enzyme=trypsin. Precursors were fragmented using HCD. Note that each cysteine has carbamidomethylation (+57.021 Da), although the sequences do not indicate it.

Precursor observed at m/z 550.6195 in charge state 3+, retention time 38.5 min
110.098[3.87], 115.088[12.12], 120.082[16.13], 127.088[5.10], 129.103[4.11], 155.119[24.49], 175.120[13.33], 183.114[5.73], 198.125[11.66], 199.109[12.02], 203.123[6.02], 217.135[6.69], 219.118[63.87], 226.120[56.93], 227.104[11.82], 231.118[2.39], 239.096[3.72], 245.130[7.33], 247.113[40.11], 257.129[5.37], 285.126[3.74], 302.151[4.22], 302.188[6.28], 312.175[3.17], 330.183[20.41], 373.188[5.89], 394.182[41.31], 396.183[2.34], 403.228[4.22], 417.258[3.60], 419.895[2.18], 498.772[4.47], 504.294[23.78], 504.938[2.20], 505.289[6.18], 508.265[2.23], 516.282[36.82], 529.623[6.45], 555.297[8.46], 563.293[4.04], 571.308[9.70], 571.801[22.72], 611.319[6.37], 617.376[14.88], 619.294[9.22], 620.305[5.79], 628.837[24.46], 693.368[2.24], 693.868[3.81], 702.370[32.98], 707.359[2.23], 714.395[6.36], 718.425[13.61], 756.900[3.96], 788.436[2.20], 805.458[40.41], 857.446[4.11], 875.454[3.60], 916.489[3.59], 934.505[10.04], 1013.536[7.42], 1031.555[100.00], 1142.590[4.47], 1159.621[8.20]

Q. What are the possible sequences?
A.
- M[Oxidation]VFPQPESTLSNKR - very strong, 99%

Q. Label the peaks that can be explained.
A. 120.082 is F immonium, 175.120 is y1, 183.114 is b2-CH4SO, 198.125 is internal PQ-CO, 199.109 is internal PE-CO, 217.135 is internal FP-CO, 219.118 is a2, 226.120 is internal PQ, 227.104 is internal PE, 245.130 is internal FP, 247.113 is b2, 330.183 is b3-CH4SO, 373.188 is internal FPQ, 394.182 is b3, 403.228 is y7++, 417.258 is y3, 504.294 is y4, 516.282 is y9++, 555.297 is b5-CH4SO, 571.308 is y10-H2O++, 571.801 is y10-NH3++, 617.376 is y5, 619.294 is b5, 628.837 is y11++, 693.368 is y12-H2O++, 702.370 is y12++, 718.425 is y6, 788.436 is y7-NH3, 805.458 is y7, 916.489 is y8-H2O, 934.505 is y8, 1013.536 is y9-H2O, 1031.555 is y9, 1142.590 is y10-NH3, 1159.621 is y10